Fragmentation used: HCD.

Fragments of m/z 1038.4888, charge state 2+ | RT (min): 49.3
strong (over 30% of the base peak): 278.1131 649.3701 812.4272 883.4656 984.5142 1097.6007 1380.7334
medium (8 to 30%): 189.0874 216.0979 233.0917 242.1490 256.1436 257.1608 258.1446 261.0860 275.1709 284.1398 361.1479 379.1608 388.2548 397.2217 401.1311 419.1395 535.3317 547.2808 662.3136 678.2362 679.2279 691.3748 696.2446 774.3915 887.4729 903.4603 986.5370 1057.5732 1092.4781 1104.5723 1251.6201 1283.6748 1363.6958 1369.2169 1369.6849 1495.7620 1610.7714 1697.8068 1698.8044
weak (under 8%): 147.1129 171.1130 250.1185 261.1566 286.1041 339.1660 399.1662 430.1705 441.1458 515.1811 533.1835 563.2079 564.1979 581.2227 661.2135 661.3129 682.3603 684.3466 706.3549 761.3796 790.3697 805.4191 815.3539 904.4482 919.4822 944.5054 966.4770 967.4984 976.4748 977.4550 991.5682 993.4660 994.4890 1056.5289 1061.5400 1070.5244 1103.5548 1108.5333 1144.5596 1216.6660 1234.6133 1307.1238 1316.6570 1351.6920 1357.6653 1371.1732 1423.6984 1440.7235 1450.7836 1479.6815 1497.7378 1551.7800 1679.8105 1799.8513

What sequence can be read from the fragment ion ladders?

Neutral mass 2074.963 Da (precursor m/z 1038.4888, 2+).

Reading from the C-terminal end, the y series starts at water plus a proton (19.018):
y1 147.1129: +128.0951 = K
y2 275.1709: +128.0580 = Q
y3 388.2548: +113.0839 = L/I
y4 535.3317: +147.0769 = F
y5 649.3701: +114.0384 = N
y6 812.4272: +163.0571 = Y
y7 883.4656: +71.0384 = A
y8 984.5142: +101.0486 = T
y9 1097.6007: +113.0865 = L/I
y10 1283.6748: +186.0741 = W
y11 1380.7334: +97.0586 = P
y12 1495.7620: +115.0286 = D
y13 1610.7714: +115.0094 = D
y14 1697.8068: +87.0354 = S
Mass difference, last y ion to MH+: 378.16 = an unresolved gap

b series (read from the N-terminus; start 1.007, a proton):
b2 278.1131: +277.1058 = possibly N + Y
b3 379.1608: +101.0477 = T
b5 581.2227: +202.0619 = possibly A + M, or D + S
b6 696.2446: +115.0219 = D
b? 1092.4781: +396.2335 = an unresolved gap

Together the steps give <gap 277.1058>TSDDPWLTAYNFLQK, with each open stretch written as its mass. Read L as L or I.

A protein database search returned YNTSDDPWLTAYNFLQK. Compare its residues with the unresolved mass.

277.1058: YN, 277.106 by calculation
The peptide's calculated mass is 2074.964 Da.

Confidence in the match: confident
Matched peaks: y1 (147.1129), y2 (275.1709), y3 (388.2548), y4 (535.3317), y5 (649.3701), y6 (812.4272), y7 (883.4656), y8 (984.5142), y9 (1097.6007), y10 (1283.6748), y11 (1380.7334), y12 (1495.7620), y13 (1610.7714), y14 (1697.8068), b2 (278.1131), b3 (379.1608), b5 (581.2227), b6 (696.2446), b9 (1092.4781), y2-18 (257.1608), y2-17 (258.1446), y8-17 (967.4984), y11-17 (1363.6958), y11-17^2 (682.3603), y14-18 (1679.8105), b2-17 (261.0860), b3-18 (361.1479), b5-18 (563.2079), b5-17 (564.1979), b6-18 (678.2362), b6-17 (679.2279), a2 (250.1185), internal TS (189.0874), internal NT (216.0979), internal LQ (242.1490), internal PW-28 (256.1436), internal PW (284.1398), internal PWL (397.2217), internal DPW (399.1662), internal TSDD (419.1395), y14 iso1 (1698.8044)